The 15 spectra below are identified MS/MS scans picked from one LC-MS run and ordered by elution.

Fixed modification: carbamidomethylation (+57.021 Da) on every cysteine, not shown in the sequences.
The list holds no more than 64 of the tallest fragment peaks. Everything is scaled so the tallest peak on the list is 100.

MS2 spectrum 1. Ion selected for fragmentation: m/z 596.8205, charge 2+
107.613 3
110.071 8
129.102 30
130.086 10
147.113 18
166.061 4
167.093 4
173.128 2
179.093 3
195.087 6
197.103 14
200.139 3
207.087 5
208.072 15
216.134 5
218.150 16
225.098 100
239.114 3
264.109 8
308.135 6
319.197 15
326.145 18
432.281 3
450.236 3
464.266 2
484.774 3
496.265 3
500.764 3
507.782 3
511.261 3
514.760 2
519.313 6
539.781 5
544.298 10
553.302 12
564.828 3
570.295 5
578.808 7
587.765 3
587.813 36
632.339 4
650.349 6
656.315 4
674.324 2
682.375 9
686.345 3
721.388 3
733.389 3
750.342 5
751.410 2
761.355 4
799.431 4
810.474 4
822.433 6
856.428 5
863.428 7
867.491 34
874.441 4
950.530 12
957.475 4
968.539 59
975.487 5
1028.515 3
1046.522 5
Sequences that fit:
1. SHTGKYSITAK | near certain, 99%
Species: Homo sapiens
Precursor neutral mass: 1191.626 Da
Fragment assignments: y1 147.113, y2 218.150, y3 319.197, y4 432.281, y5 519.313, y6 682.375, y7 810.474, y8 867.491, y9 968.539, y9++ 484.774, y10++ 553.302, b2 225.098, b3 326.145, b5 511.261, b6 674.324, b7 761.355, b8 874.441, b9 975.487, b10 1046.522, y1-H2O 129.102, y1-NH3 130.086, y2-H2O 200.139, y9-H2O 950.530, y10-H2O++ 544.298, b2-H2O 207.087, b3-H2O 308.135, b6-H2O 656.315, b8-H2O 856.428, b9-H2O 957.475, b10-H2O 1028.515, b10-H2O++ 514.760, a2 197.103, parent-H2O++ 587.813, HT internal 239.114, TGKY internal 450.236, Imm-H 110.071

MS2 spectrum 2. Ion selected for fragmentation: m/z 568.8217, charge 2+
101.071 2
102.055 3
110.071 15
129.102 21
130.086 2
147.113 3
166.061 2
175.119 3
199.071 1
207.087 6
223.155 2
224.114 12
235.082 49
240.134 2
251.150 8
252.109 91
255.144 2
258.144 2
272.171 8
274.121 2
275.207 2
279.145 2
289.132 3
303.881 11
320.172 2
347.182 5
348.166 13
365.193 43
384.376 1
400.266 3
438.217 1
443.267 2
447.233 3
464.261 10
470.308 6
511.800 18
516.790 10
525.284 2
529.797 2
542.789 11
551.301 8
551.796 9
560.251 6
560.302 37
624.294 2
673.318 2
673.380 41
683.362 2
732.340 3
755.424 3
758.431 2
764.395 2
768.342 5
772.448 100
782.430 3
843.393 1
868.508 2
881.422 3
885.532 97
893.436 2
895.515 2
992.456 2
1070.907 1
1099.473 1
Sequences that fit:
1. NHLVICKPR | near certain, 99%
Species: Homo sapiens
Precursor neutral mass: 1135.629 Da
Fragment assignments: y1 175.119, y2 272.171, y3 400.266, y5 673.380, y6 772.448, y7 885.532, y7++ 443.267, y8++ 511.800, b2 252.109, b3 365.193, b4 464.261, y2-NH3 255.144, y6-NH3 755.424, y7-NH3 868.508, b2-NH3 235.082, b3-H2O 347.182, b3-NH3 348.166, b4-NH3 447.233, a2 224.114, HL-CO internal 223.155, HL internal 251.150, IC internal 274.121, CK internal 289.132, Imm-H 110.071

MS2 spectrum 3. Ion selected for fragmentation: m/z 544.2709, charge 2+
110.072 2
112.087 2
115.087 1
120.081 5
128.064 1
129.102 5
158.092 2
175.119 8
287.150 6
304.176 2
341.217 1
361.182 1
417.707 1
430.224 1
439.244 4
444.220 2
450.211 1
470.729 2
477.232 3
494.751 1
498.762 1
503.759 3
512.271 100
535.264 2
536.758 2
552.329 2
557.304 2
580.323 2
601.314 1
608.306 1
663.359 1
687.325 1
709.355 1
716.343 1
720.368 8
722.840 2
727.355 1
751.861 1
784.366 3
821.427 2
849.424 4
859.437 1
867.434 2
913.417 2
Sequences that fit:
1. FRYLM(+15.99)GER | near certain, 99%
Species: Homo sapiens
Precursor neutral mass: 1086.527 Da
Fragment assignments: y1 175.119, y3 361.182, y7++ 470.729, b2 304.176, b4 580.323, b5 727.355, b6 784.366, b7 913.417, y1-NH3 158.092, y4-CH4SO 444.220, y5-CH4SO 557.304, y6-CH4SO 720.368, b2-NH3 287.150, b3-NH3 450.211, b5-CH4SO 663.359, b5-H2O 709.355, b7-CH4SO 849.424, a3 439.244, a4 552.329, parent-CH4SO++ 512.271, parent-H2O++ 535.264, Imm-R-NH3 112.087, Imm-F 120.081

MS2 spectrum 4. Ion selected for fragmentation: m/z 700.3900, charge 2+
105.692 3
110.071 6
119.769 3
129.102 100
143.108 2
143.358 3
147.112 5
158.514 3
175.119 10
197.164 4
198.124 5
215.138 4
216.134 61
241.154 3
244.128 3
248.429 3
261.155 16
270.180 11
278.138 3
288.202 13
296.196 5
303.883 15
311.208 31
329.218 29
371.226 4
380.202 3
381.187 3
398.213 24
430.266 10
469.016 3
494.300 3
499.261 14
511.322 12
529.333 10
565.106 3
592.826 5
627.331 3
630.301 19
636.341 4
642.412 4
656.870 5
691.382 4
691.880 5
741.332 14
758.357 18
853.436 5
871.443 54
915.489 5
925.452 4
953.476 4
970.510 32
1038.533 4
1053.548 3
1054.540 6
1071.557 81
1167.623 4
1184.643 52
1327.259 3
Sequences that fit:
1. SKLTVLQMTHNK | near certain, 99%
Species: Homo sapiens
Precursor neutral mass: 1398.765 Da
Fragment assignments: y1 147.112, y2 261.155, y3 398.213, y4 499.261, y5 630.301, y6 758.357, y7 871.443, y8 970.510, y9 1071.557, y10 1184.643, y10++ 592.826, y11++ 656.870, b2 216.134, b3 329.218, b4 430.266, b5 529.333, b6 642.412, b11++ 627.331, y1-H2O 129.102, y2-NH3 244.128, y3-H2O 380.202, y3-NH3 381.187, y6-NH3 741.332, y7-H2O 853.436, y8-NH3 953.476, y9-H2O 1053.548, y9-NH3 1054.540, y10-NH3 1167.623, b2-H2O 198.124, b3-H2O 311.208, b5-H2O 511.322, parent-H2O++ 691.382, parent-NH3++ 691.880, LT internal 215.138, Imm-H 110.071

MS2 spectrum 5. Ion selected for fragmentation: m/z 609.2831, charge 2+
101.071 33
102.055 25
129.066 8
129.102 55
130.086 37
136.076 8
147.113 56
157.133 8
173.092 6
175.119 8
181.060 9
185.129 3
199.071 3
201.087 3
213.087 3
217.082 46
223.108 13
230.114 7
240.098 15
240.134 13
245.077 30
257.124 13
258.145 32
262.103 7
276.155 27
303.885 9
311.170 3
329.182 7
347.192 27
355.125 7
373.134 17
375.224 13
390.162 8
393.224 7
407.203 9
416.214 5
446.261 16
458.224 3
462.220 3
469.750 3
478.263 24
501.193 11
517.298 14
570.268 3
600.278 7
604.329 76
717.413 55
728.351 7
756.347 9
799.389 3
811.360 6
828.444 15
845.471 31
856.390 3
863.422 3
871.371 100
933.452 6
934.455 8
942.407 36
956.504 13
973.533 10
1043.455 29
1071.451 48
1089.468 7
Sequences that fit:
1. SYRYWDAEK | near certain, 99%
Species: Homo sapiens
Precursor neutral mass: 1216.552 Da
Fragment assignments: y1 147.113, y2 276.155, y3 347.192, y4 462.220, y6 811.360, b3 407.203, b4 570.268, b5 756.347, b6 871.371, b7 942.407, b8 1071.451, y1-H2O 129.102, y1-NH3 130.086, y2-H2O 258.145, y3-H2O 329.182, a2 223.108, a5 728.351, a8 1043.455, parent-H2O++ 600.278, Imm-E 102.055, Imm-Y 136.076
Apparently also in the isolation window: DEQQISAAVEK, 2+, precursor 609.30. Ions: b2 245.077, b3 373.134, y3 375.224, y4 446.261, b4 501.193, y5 517.298, y6 604.329, y7 717.413, y8 845.471, y9 973.533

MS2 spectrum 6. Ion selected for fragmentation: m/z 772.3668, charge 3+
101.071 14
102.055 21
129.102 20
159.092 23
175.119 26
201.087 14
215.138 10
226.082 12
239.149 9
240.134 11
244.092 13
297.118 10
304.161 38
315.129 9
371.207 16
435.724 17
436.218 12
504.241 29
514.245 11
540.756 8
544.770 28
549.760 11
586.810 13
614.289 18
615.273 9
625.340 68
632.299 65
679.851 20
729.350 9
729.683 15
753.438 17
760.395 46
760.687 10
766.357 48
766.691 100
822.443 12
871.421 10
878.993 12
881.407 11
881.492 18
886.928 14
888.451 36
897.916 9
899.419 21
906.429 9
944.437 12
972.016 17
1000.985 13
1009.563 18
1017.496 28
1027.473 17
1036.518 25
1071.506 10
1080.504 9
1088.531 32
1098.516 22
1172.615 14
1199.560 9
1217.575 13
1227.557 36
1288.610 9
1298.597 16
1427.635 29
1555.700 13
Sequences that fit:
1. ENALDRAEQAEAEQKQAEER | near certain, 99%
Species: Homo sapiens
Precursor neutral mass: 2314.079 Da
Fragment assignments: y1 175.119, y2 304.161, y4 504.241, y5 632.299, y6 760.395, y7 888.451, y8 1017.496, y9 1088.531, y9++ 544.770, y10 1217.575, y11 1288.610, y15++ 886.928, y16++ 944.437, y17++ 1000.985, y19+++ 729.350, b2 244.092, b3 315.129, b8 899.419, b9 1027.473, b9++ 514.245, b10 1098.516, b10++ 549.760, b11 1227.557, b11++ 614.289, b12 1298.597, b13 1427.635, b14 1555.700, b16++ 906.429, y5-NH3 615.273, y7-NH3 871.421, y7-H2O++ 435.724, y7-NH3++ 436.218, y9-NH3 1071.506, y10-H2O 1199.560, b2-H2O 226.082, b3-H2O 297.118, b8-H2O 881.407, b10-H2O 1080.504, b10-H2O++ 540.756, b16-NH3++ 897.916, a1 102.055, parent-H2O+++ 766.357, parent-NH3+++ 766.691, AE internal 201.087, Imm-Q 101.071, y19+++ iso1 729.683

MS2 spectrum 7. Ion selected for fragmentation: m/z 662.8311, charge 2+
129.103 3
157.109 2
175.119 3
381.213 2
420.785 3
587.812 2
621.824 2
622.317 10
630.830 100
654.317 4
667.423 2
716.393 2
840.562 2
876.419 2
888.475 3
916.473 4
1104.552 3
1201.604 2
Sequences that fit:
1. RMALLMAEM(+15.99)SR | very likely, 90%
Species: Homo sapiens
Precursor neutral mass: 1323.648 Da
Fragment assignments: y1 175.119, b6 716.393, b8 916.473, y1-H2O 157.109, y10-CH4SO 1104.552, a8 888.475, parent-CH4SO++ 630.830, parent-NH3++ 654.317

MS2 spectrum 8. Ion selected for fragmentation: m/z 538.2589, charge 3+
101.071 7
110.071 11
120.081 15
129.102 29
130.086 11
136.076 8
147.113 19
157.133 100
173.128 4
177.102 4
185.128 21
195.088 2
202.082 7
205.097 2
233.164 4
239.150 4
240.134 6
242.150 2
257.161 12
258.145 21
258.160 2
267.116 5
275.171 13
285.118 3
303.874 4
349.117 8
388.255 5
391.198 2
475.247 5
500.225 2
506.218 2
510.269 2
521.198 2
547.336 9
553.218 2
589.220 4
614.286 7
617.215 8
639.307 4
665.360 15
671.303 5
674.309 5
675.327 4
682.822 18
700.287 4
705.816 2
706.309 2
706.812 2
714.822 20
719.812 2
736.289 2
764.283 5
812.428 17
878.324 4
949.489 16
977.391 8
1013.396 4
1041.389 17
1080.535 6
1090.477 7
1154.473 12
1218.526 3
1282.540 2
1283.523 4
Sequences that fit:
1. ALSNM(+15.99)MHFGGYIQK | very likely, 85%
2. ALSNMM(+15.99)HFGGYIQK | long shot, 15%
These differ only in where the modification sits.
Species: Homo sapiens
Precursor neutral mass: 1611.755 Da
Fragment assignments, assuming the first: y1 147.113, y2 275.171, y3 388.255, y6 665.360, y7 812.428, y8 949.489, y8++ 475.247, y9 1080.535, y10++ 614.286, y11++ 671.303, y12++ 714.822, b2 185.128, y1-H2O 129.102, y1-NH3 130.086, y2-H2O 257.161, y2-NH3 258.145, y11-CH4SO++ 639.307, y12-CH4SO++ 682.822, y12-H2O++ 705.816, y12-NH3++ 706.309, a2 157.133, FG-CO internal 177.102, SN internal 202.082, FG internal 205.097, IQ internal 242.150, SNM(+15.99) internal 349.117, GGYI internal 391.198, Imm-Q 101.071, Imm-H 110.071, Imm-F 120.081, Imm-Y 136.076, y12-NH3++ iso1 706.812

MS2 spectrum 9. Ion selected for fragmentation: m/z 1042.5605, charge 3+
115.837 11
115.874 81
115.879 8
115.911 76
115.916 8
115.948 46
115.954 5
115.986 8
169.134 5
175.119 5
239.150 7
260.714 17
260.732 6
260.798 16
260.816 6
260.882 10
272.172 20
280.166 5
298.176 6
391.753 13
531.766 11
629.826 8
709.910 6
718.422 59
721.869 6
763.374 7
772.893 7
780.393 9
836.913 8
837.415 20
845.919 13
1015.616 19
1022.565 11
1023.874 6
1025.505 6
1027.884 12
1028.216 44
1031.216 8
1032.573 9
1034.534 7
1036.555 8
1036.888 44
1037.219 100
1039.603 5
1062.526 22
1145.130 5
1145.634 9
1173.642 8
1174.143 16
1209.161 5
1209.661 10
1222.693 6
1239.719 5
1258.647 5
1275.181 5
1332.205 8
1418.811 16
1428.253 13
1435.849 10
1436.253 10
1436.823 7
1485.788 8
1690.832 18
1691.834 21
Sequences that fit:
1. VRAHNMAGPGAPVTTTEPVTVQEILQRPR | very likely, 90%
Species: Homo sapiens
Precursor neutral mass: 3124.660 Da
Fragment assignments: y1 175.119, y2 272.172, y6++ 391.753, y8 1039.603, y10 1239.719, y12 1435.849, y12++ 718.422, y18++ 1032.573, y21++ 1145.130, y22++ 1173.642, y23++ 1209.161, b7 780.393, b8 837.415, b11 1062.526, b11++ 531.766, b13 1258.647, b13++ 629.826, b17 1690.832, b17++ 845.919, y8-NH3 1022.565, y10-NH3 1222.693, y12-NH3 1418.811, y12-NH3++ 709.910, b2-NH3 239.150, b15-H2O++ 721.869, b17-H2O++ 836.913, a11 1034.534, parent-H2O+++ 1036.555, parent-NH3+++ 1036.888, PVT-H2O internal 280.166, PVT internal 298.176, parent-NH3+++ iso1 1037.219, y21++ iso1 1145.634, y22++ iso1 1174.143, y23++ iso1 1209.661, b17 iso1 1691.834

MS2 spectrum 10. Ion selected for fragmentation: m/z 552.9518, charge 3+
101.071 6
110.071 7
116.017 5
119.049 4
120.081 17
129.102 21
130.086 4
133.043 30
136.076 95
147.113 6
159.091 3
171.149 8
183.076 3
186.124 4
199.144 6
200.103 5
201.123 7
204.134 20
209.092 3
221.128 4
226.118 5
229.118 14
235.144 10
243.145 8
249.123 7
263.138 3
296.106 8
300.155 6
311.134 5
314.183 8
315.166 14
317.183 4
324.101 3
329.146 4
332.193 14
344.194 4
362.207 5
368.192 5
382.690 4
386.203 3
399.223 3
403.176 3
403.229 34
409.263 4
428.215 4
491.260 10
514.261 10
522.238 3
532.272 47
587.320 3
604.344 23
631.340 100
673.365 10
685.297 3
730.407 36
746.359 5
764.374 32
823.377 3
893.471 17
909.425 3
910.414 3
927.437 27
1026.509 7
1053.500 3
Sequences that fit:
1. NKTFLCYVVEAQGK | near certain, 99%
Species: Homo sapiens
Precursor neutral mass: 1655.834 Da
Fragment assignments: y1 147.113, y2 204.134, y3 332.193, y4 403.229, y5 532.272, y6 631.340, y7 730.407, y8 893.471, y9 1053.500, b2 243.145, b3 344.194, b4 491.260, b5 604.344, b6 764.374, b6++ 382.690, b7 927.437, b8 1026.509, y1-H2O 129.102, y1-NH3 130.086, y2-H2O 186.124, y3-H2O 314.183, y3-NH3 315.166, y4-NH3 386.203, y5-H2O 514.261, b2-NH3 226.118, b5-NH3 587.320, b6-H2O 746.359, b7-H2O 909.425, b7-NH3 910.414, VV-CO internal 171.149, VV internal 199.144, AQ internal 200.103, VE-CO internal 201.123, TF-CO internal 221.128, VE internal 229.118, YV-CO internal 235.144, TF internal 249.123, YV internal 263.138, CY-CO internal 296.106, VEA internal 300.155, EAQ-H2O internal 311.134, CY internal 324.101, EAQ internal 329.146, TFL internal 362.207, VVEA internal 399.223, VEAQ internal 428.215, TFLC internal 522.238, Imm-Q 101.071, Imm-F 120.081, Imm-C(cam) 133.043, Imm-Y 136.076

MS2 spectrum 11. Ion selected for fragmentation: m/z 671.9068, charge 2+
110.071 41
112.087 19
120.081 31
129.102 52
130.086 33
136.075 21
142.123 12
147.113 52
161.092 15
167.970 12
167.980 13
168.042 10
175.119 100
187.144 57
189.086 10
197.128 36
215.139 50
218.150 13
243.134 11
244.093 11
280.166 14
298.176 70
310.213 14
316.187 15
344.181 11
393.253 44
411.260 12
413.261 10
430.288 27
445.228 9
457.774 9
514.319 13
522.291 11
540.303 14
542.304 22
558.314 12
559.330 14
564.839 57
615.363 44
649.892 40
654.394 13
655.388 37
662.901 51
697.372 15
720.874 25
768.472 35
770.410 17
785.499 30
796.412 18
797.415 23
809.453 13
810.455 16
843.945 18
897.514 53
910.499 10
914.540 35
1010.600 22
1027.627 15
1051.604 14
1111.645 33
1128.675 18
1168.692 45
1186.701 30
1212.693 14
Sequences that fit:
1. LTTLELLEVRR | near certain, 99%
Species: Homo sapiens
Precursor neutral mass: 1341.799 Da
Fragment assignments: y1 175.119, y3 430.288, y4 559.330, y6 785.499, y6++ 393.253, y7 914.540, y7++ 457.774, y8 1027.627, y8++ 514.319, y9 1128.675, y9++ 564.839, y10++ 615.363, b2 215.139, b3 316.187, b5 558.314, b10 1168.692, y3-NH3 413.261, y4-NH3 542.304, y5-NH3 655.388, y6-NH3 768.472, y7-NH3 897.514, y8-NH3 1010.600, y9-NH3 1111.645, y10-NH3 1212.693, b2-H2O 197.128, b3-H2O 298.176, b4-H2O 411.260, b5-H2O 540.303, a2 187.144, parent-H2O++ 662.901, LE internal 243.134, TLE internal 344.181, TTLE internal 445.228, Imm-R-NH3 112.087

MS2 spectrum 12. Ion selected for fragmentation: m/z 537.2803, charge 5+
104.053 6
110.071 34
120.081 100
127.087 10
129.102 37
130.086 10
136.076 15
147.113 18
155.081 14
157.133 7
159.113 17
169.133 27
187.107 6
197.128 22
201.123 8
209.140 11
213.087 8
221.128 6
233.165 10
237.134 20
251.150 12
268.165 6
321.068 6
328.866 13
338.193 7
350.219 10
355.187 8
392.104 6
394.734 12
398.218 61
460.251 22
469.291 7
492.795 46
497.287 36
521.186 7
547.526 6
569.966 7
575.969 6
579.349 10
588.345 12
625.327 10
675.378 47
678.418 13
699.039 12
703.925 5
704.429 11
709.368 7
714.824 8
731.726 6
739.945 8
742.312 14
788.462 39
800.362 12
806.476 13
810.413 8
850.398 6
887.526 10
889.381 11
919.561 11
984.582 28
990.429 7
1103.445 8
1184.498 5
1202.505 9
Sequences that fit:
1. FLHVPDTFEGHFDGVPVISKGQQK | near certain, 99%
Species: Homo sapiens
Precursor neutral mass: 2681.365 Da
Fragment assignments: y1 147.113, y4 460.251, y5 588.345, y6 675.378, y6++ 338.193, y7 788.462, y7++ 394.734, y8 887.526, y9 984.582, y9++ 492.795, y9+++ 328.866, y16+++ 575.969, b3 398.218, b4 497.287, b6 709.368, b6++ 355.187, b7 810.413, b14++ 800.362, y1-H2O 129.102, y1-NH3 130.086, a2 233.165, a4 469.291, VP-CO internal 169.133, VP internal 197.128, IS internal 201.123, HV-CO internal 209.140, PD internal 213.087, HV internal 237.134, LH internal 251.150, LHV internal 350.219, Imm-H 110.071, Imm-F 120.081

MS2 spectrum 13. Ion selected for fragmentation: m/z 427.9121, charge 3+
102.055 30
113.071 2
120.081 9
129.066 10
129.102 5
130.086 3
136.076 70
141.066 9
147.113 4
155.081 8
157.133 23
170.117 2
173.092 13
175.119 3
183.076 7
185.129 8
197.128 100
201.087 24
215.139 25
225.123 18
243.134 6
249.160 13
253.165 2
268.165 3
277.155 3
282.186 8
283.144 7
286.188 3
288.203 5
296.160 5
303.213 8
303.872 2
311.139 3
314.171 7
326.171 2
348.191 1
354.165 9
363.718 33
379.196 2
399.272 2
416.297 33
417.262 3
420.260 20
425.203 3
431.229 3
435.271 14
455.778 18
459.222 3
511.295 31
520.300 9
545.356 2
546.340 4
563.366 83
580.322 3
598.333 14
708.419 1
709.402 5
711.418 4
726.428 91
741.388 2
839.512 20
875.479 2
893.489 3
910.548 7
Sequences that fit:
1. ELEALYFLRK | near certain, 99%
Species: Homo sapiens
Precursor neutral mass: 1280.714 Da
Fragment assignments: y1 147.113, y2 303.213, y3 416.297, y4 563.366, y4++ 282.186, y5 726.428, y5++ 363.718, y6 839.512, y6++ 420.260, y7 910.548, y7++ 455.778, y8++ 520.300, b2 243.134, y1-H2O 129.102, y1-NH3 130.086, y2-NH3 286.188, y3-NH3 399.272, y4-H2O 545.356, y4-NH3 546.340, y5-NH3 709.402, y8-H2O++ 511.295, b2-H2O 225.123, b3-H2O 354.165, b4-H2O 425.203, a1 102.055, a2 215.139, AL-CO internal 157.133, EA-CO internal 173.092, EA-H2O internal 183.076, AL internal 185.129, EA internal 201.087, LY-CO internal 249.160, LY internal 277.155, YF-CO internal 283.144, LEA-H2O internal 296.160, YF internal 311.139, LEA internal 314.171, ALY internal 348.191, FLR internal 417.262, YFLR internal 580.322, Imm-F 120.081, Imm-Y 136.076

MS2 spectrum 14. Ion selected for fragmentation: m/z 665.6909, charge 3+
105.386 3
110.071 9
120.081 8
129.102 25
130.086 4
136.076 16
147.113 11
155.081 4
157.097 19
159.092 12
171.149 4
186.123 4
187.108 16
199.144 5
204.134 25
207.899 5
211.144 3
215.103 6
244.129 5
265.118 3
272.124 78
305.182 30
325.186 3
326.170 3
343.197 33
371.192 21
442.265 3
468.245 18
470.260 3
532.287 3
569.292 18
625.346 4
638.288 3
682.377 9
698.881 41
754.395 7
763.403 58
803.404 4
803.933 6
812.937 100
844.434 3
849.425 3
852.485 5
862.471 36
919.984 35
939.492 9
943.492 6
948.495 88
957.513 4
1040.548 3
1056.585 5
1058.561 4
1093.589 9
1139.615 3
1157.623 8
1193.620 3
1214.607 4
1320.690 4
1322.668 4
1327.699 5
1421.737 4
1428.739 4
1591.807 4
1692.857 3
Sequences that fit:
1. VGDVVEFRGPSGLLTYTGK | near certain, 99%
Species: Homo sapiens
Precursor neutral mass: 1994.051 Da
Fragment assignments: y1 147.113, y2 204.134, y3 305.182, y4 468.245, y5 569.292, y6 682.377, y8 852.485, y11 1093.589, y12++ 625.346, y13++ 698.881, y14++ 763.403, y15++ 812.937, y16++ 862.471, y17++ 919.984, y18++ 948.495, b2 157.097, b3 272.124, b4 371.192, b5 470.260, y1-NH3 130.086, y2-H2O 186.123, y2-NH3 187.108, y14-H2O++ 754.395, y15-H2O++ 803.933, y18-H2O++ 939.492, a2 129.102, a3 244.129, a4 343.197, a5 442.265, GP internal 155.081, VV-CO internal 171.149, VV internal 199.144, DV internal 215.103, TY internal 265.118, VEFR internal 532.287, Imm-F 120.081, Imm-Y 136.076

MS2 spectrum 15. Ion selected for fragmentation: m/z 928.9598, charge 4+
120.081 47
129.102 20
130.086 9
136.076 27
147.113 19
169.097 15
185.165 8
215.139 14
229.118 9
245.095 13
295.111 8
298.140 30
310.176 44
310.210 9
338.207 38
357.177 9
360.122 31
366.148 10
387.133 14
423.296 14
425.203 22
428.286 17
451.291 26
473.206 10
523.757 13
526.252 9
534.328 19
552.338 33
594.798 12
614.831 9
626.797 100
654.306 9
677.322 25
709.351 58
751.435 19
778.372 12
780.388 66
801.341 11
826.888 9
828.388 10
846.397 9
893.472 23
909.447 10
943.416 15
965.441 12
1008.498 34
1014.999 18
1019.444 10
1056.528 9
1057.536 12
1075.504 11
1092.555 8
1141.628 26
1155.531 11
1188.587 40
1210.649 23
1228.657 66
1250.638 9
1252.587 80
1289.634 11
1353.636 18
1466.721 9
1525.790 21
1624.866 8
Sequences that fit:
1. (-17.03)-QLLLTQADKFSPAEVEQM(+15.99)FALTPM(+15.99)DLAGNIDYK | near certain, 99%
Species: Homo sapiens
Precursor neutral mass: 3711.810 Da
Fragment assignments: y1 147.113, y2 310.176, y3 425.203, y6 709.351, y7 780.388, y8 893.472, y9 1008.498, y10 1155.531, y11 1252.587, y11++ 626.797, y12 1353.636, y12++ 677.322, y13 1466.721, b3 338.207, b4 451.291, b5 552.338, b7 751.435, b10 1141.628, b11 1228.657, b11++ 614.831, b14 1525.790, b15 1624.866, b18++ 1014.999, y1-H2O 129.102, y1-NH3 130.086, y11-CH4SO 1188.587, y11-CH4SO++ 594.798, y12-CH4SO 1289.634, b5-H2O 534.328, b11-H2O 1210.649, a3 310.210, a4 423.296, PA internal 169.097, LT internal 215.139, EV internal 229.118, PM(+15.99) internal 245.095, M(+15.99)F internal 295.111, PAE internal 298.140, VEQ internal 357.177, PM(+15.99)D internal 360.122, M(+15.99)FA internal 366.148, PM(+15.99)DL internal 473.206, PAEVE internal 526.252, PAEVEQ internal 654.306, Imm-F 120.081, Imm-Y 136.076

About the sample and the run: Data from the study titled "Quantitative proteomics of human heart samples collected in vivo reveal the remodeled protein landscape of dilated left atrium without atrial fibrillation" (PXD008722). The sample analysed here came from Homo sapiens. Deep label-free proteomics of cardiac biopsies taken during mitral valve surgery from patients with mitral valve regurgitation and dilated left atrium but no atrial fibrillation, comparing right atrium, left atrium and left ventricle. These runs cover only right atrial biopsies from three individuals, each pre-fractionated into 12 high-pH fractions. Conditions of this sample: material: right atrium biopsy; clinical group: mitral valve regurgitation; fraction: 5. Enzyme: trypsin. For these measurements the instrument was Q Exactive and fragmentation was done by HCD.